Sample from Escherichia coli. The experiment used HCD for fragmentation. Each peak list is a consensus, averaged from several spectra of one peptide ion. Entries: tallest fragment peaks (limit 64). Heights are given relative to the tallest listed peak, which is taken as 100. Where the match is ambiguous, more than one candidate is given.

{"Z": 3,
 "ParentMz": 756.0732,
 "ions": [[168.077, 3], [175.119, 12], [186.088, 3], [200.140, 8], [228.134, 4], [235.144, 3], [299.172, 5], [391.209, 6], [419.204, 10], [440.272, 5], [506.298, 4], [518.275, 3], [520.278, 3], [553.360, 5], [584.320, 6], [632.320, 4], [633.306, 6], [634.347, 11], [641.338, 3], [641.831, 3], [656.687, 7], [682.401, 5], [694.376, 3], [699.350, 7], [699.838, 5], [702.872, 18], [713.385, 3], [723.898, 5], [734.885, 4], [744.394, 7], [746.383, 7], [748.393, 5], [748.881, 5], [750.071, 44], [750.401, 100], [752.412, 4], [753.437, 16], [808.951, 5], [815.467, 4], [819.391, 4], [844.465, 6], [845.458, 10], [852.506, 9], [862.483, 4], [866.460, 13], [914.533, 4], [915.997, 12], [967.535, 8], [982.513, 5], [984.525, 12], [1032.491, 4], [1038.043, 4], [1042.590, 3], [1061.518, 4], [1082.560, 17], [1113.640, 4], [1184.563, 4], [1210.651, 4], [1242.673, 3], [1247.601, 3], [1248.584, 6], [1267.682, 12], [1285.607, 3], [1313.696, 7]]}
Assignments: y1+ +R at 175.119; y3+ +HK at 440.272; y4+ +L at 553.360; y5+ +E at 682.401; y6+ +A at 753.437; y7+ +V at 852.506; y8+ +D at 967.535; y9+ +D at 1082.560; y10+ +K at 1210.651; y11+ +G at 1267.682; y11++ at 634.347; y12++ +H at 702.872; y13++ +V at 752.412; y14++ +L at 808.951; y15++ +D at 866.460; y16++ +V at 915.997; y17++ +H at 984.525; y17+++ at 656.687; y18+++ +L at 694.376; y19+++ +G at 713.385; b2+ +QG at 186.088; b3+ +L at 299.172; b8+ at 862.483; b18++ at 982.513; b2-H2O+ at 168.077; b4-NH3+ at 419.204; b5-NH3+ at 518.275; b6-H2O+ at 632.320; b6-NH3+ at 633.306; b7-NH3+ at 746.383; b8-H2O+ at 844.465; b8-NH3+ at 845.458; b10-NH3++ at 520.278; b11-NH3++ at 584.320; b12-H2O++ at 641.338; b12-NH3++ at 641.831; b13-NH3++ at 699.350; b14-H2O++ at 748.393; b14-NH3++ at 748.881; b19-NH3++ at 1038.043; parent-H2O+++ at 750.071; parent-NH3+++ at 750.401
Potential peptides:
  QGLHVDLVHGKDDVAELHKR 99%
Modified residues: none
Formula: C98H160N32O30
Calculated mass: 2265.1978 Da
Explained intensity: 82%
Bonds covered: 19 of 19
Protein match: 5-methyltetrahydropteroyltriglutamate--homocysteine methyltransferase (metE, P25665)
Location: 260-279
Residues the ladder does not order: none